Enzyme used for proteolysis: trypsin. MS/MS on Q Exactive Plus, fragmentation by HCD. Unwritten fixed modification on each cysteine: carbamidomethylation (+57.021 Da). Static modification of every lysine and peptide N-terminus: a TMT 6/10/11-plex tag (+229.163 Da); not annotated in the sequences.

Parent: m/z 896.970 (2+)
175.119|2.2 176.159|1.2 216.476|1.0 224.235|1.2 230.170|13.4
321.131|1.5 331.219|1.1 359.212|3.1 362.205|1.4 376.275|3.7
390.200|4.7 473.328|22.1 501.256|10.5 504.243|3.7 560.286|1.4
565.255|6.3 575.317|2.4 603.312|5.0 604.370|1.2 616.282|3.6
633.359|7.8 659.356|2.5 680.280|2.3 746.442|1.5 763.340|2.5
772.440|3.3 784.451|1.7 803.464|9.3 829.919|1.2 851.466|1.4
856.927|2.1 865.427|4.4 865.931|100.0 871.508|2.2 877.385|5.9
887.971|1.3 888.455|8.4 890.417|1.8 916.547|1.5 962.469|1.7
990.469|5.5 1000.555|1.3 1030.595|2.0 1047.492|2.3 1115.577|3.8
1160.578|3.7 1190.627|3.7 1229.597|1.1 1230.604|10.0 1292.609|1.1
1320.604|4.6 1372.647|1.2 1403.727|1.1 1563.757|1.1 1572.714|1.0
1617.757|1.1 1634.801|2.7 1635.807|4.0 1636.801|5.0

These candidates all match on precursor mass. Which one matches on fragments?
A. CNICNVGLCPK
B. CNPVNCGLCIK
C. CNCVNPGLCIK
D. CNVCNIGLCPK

D = CNVCNIGLCPK.

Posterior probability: 0.99
Identified fragments: 376.275 is y(1) +K, 473.328 is y(2) +P, 633.359 is y(3) +C, 746.442 is y(4) +L, 803.464 is y(5) +G, 916.547 is y(6) +I, 1030.595 is y(7) +N, 1190.627 is y(8) +C, 1403.727 is y(10) +NV, 390.200 is b(1) +C, 504.243 is b(2) +N, 603.312 is b(3) +V, 763.340 is b(4) +C, 877.385 is b(5) +N, 990.469 is b(6) +I, 1047.492 is b(7) +G, 1160.578 is b(8) +L, 1320.604 is b(9) +C, 362.205 is a(1), 575.317 is a(3), 962.469 is a(6), 1292.609 is a(9), 888.455 is p-NH3(2+), 230.170 is whole tag
Probably co-isolated: EGGSVIVEDDWGM(+15.99)R/2 at m/z 897.93, with 175.119 is y(1), 560.286 is b(4), 565.255 is y(4), 659.356 is b(5), 680.280 is y(5), 772.440 is b(6), 871.508 is b(7), 1000.555 is b(8), 1115.577 is b(9), 1230.604 is b(10)